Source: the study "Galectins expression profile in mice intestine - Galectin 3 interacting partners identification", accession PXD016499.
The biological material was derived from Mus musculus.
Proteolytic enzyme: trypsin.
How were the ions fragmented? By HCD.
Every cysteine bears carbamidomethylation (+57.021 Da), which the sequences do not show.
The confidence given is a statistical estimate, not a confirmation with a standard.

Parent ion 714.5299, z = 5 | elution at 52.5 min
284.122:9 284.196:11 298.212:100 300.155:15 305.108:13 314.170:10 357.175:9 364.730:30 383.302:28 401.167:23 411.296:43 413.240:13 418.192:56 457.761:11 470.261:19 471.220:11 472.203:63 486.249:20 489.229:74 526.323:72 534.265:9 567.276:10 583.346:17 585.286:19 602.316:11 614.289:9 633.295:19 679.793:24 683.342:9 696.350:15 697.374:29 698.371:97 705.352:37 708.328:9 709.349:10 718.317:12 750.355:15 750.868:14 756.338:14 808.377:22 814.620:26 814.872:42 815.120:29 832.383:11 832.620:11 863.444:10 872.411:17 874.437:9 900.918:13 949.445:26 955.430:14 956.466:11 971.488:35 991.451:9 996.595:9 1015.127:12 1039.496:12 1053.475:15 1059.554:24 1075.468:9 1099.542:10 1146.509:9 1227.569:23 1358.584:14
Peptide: LEAPDADELPRSDFDPGQDTYQHPPKDSSGQR
How sure: 90%
Mods: none; Formula: C151H226N44O57; Monoisotopic mass: 3567.6138 Da; Explained intensity: 16%; Bond coverage: 12 of 31; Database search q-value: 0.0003; Protein: Aconitate hydratase, mitochondrial (Aco2, Q99KI0); Taxon: Mus musculus; Order not fixed by the main ion series: L1-A3, D7-D15, T20-H23, P25-D27, S28-R32
Fragment annotation:
b3 314.170
y9²⁺ 486.249
y5 534.265
y17³⁺ 633.295
y13²⁺ 750.868
y14²⁺ 808.377
y15²⁺ 872.411
y8 874.437
y16²⁺ 900.918
y17²⁺ 949.445
y9 971.488
y26³⁺ 991.451
y27³⁺ 1015.127
y28³⁺ 1053.475